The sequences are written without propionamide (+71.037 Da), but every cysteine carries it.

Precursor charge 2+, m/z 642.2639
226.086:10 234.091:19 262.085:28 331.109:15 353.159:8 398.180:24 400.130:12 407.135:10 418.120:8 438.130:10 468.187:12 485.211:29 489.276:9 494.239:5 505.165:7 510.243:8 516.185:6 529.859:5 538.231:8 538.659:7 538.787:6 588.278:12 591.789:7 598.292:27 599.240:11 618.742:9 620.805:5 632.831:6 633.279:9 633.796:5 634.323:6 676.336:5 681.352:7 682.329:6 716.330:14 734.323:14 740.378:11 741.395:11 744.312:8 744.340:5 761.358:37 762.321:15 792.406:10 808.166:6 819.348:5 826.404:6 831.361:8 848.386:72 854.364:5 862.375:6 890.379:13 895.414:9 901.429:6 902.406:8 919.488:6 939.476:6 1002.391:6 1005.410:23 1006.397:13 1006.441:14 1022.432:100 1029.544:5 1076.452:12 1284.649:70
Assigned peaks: 398.180 y3, 485.211 y4, 598.292 y5, 761.358 y6, 848.386 y7, 1022.432 y8, 262.085 b2, 468.187 y4-17, 744.340 y6-17, 831.361 y7-17, 418.120 b3-18, 1005.410 b8-18, 234.091 a2, 353.159 internal SHQ, 538.231 internal CSYI
Proposed peptide: SCCSYISHQN, probability 99%
Modified residues: only the fixed ones
Formula: C51H78N16O19S2
Explained intensity: 46%
From protein: Rho guanine nucleotide exchange factor 7 (ARHGEF7, Q14155)
Position in protein: 794-803

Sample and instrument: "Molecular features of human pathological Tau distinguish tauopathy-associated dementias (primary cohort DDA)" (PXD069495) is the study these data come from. Organism: Homo sapiens. Sample conditions: material: cerebral cortex; clinical group: chronic traumatic encephalopathy; extract: sarkosyl-insoluble fraction. Proteins were cut into peptides with trypsin. Mass spectrometer used: timsTOF Pro.